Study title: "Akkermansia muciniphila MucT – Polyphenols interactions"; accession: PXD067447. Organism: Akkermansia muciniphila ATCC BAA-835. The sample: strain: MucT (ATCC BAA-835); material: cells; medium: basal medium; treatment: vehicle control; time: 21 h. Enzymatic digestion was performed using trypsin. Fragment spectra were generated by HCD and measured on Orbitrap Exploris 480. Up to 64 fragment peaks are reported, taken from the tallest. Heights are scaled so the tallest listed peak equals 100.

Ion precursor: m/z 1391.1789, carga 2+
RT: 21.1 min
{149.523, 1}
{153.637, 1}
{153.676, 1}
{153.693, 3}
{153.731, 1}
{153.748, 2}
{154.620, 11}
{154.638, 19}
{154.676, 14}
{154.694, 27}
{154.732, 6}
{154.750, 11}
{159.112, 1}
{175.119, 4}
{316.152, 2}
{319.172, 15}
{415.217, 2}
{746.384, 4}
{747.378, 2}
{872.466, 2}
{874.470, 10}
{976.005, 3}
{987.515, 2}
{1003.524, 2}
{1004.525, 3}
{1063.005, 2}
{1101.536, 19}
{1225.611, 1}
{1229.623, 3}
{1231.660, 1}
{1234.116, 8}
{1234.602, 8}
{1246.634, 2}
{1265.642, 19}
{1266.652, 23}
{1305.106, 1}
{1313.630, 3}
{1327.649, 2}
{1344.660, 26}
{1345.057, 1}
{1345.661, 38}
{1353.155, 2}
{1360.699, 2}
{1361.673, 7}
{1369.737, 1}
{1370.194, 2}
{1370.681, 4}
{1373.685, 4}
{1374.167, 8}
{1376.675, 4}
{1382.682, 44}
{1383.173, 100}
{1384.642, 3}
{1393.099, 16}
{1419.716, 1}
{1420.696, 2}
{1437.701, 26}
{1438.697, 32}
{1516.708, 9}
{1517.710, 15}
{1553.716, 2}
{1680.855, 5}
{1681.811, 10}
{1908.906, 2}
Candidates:
- SVEVLMGRNDKDGDYVEKGQLEGSR (almost certain, 99%)
Molecular formula: C115H189N35O43S
Precursor error: +1.2 ppm
Intensity explained: 66%
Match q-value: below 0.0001
Protein's organism: Akkermansia muciniphila
Observed mass: 2780.343 Da
Ions assigned: a2 159.112 | y1 175.119 | b3 316.152 | y3 319.172 | b4 415.217 | y7 746.384 | b8 872.466 | y8 874.470 | y9 1003.524 | b10 1101.536 | b11 1229.623 | y11 1265.642 | y11 isotope 1266.652 | b12-NH3 1327.649 | b12 1344.660 | b12 isotope 1345.661 | precursor-NH3^2+ 1382.682 | precursor-NH3^2+ isotope 1383.173 | b13-NH3 1384.642 | y13-NH3 1420.696 | y13 1437.701 | y13 isotope 1438.697 | b14 1516.708 | b14 isotope 1517.710